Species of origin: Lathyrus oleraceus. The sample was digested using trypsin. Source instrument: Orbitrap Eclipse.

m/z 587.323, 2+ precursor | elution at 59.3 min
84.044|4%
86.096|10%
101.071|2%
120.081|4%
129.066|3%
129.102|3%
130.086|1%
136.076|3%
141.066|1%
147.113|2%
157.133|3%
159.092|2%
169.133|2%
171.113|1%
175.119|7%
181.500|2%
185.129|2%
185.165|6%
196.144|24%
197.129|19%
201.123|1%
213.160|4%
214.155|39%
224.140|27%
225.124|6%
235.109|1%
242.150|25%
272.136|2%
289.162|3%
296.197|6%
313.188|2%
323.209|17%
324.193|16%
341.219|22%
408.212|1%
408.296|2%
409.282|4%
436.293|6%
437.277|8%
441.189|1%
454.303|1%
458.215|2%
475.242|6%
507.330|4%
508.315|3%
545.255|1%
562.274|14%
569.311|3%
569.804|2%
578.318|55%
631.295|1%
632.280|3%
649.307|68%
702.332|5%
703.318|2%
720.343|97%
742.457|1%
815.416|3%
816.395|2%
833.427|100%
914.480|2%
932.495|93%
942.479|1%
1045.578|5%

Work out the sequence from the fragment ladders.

Neutral precursor mass: 1172.631 Da, from m/z 587.323 at charge 2+.

y ions read from the C-terminal end; the starting point is water plus a proton (19.018):
y1 175.119: +156.101 = R
y2 289.162: +114.043 = N
y3 475.242: +186.080 = W
y4 562.274: +87.032 = S
y5 649.307: +87.033 = S
y6 720.343: +71.036 = A
y7 833.427: +113.084 = L/I
y8 932.495: +99.068 = V
y9 1045.578: +113.083 = L/I
Remaining mass between the last y ion and MH+: 128.06 = Q

b ions in order from the N-terminus, measured from a proton (1.007):
b2 242.150: +241.143 = a gap, perhaps L/I + Q
b3 341.219: +99.069 = V
b4 454.303: +113.084 = L/I

The peptide QLVLASSWNR is the match, with a theoretical mass of 1172.630 Da. These steps cannot tell L from I.

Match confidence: 0.99
Ion assignments: 84.044 -> imm. Q-NH3; 86.096 -> imm. L/I; 101.071 -> a1+; 157.133 -> int LA-CO; 159.092 -> imm. W; 175.119 -> y1+; 185.129 -> int LA; 185.165 -> int LV-CO; 213.160 -> int LV; 214.155 -> a2+; 224.140 -> b2-H2O+; 225.124 -> b2-NH3+; 242.150 -> b2+; 272.136 -> y2-NH3+; 289.162 -> y2+; 323.209 -> b3-H2O+; 324.193 -> b3-NH3+; 341.219 -> b3+; 408.212 -> y7-H2O++; 436.293 -> b4-H2O+; 437.277 -> b4-NH3+; 454.303 -> b4+; 458.215 -> y3-NH3+; 475.242 -> y3+; 507.330 -> b5-H2O+; 508.315 -> b5-NH3+; 562.274 -> y4+; 578.318 -> p-H2O++; 631.295 -> y5-H2O+; 632.280 -> y5-NH3+; 649.307 -> y5+; 702.332 -> y6-H2O+; 703.318 -> y6-NH3+; 720.343 -> y6+; 815.416 -> y7-H2O+; 816.395 -> y7-NH3+; 833.427 -> y7+; 914.480 -> y8-H2O+; 932.495 -> y8+; 1045.578 -> y9+